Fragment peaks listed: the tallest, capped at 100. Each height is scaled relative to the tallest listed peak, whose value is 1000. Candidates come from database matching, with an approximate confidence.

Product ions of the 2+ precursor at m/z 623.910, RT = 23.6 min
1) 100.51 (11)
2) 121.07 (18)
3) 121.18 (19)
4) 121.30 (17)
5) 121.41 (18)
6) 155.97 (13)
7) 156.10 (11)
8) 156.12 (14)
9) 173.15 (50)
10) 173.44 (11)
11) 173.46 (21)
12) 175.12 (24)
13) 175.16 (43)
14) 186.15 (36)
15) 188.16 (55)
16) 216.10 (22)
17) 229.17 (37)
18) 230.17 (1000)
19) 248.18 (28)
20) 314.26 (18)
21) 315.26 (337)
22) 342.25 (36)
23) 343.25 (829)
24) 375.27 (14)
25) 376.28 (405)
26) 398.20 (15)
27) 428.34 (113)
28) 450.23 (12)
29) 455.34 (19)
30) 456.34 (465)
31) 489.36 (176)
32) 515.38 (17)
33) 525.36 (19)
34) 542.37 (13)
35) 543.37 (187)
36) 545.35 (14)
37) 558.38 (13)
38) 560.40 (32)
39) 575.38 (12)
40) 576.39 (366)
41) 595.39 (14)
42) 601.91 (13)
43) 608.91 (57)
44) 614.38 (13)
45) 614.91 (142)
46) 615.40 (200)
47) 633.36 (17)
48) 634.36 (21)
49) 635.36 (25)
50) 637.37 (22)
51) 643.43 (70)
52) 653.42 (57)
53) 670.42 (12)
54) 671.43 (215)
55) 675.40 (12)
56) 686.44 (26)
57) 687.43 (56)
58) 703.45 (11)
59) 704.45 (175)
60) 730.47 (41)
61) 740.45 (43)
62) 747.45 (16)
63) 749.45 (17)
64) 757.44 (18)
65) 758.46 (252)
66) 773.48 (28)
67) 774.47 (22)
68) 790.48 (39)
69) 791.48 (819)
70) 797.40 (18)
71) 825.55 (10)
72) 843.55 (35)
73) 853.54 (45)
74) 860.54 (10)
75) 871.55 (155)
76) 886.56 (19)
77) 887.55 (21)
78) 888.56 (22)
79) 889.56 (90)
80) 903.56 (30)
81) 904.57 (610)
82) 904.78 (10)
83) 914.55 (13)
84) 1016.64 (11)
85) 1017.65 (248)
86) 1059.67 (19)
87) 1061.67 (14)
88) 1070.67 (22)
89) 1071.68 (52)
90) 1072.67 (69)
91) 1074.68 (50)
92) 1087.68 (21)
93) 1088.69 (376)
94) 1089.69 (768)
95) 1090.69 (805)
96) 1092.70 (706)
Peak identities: internal SQ at 216.10, intact tag at 230.17, a1 at 315.26, b1 at 343.25, y1 at 376.28, a2 at 428.34, b2 at 456.34, y2 at 489.36, a3 at 515.38, b3-H2O at 525.36, b3 at 543.37, y3-H2O at 558.38, y3 at 576.39, prec-H2O^2 at 614.91, prec-NH3^2 at 615.40, a4 at 643.43, b4-H2O at 653.42, b4 at 671.43, y4-H2O at 686.44, y4-NH3 at 687.43, y4 at 704.45, a5 at 730.47, b5-H2O at 740.45, b5 at 758.46, y5-H2O at 773.48, y5 at 791.48, a6 at 843.55, b6-H2O at 853.54, b6 at 871.55, y6-H2O at 886.56, y6 at 904.57
Match: [TMT6plex]-LLSQSLK[TMT6plex]
Est. probability: 70%
Alternatives: [TMT6plex]-LISQSLK[TMT6plex] 30%
Mass alone cannot separate the I and L versions.
Neutral mass: 1245.805 Da

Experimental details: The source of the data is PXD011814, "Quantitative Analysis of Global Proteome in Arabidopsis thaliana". The sample is from Arabidopsis thaliana. Experimental condition: material: seedling. Digestion enzyme: trypsin. Data were collected with HCD fragmentation on Q Exactive.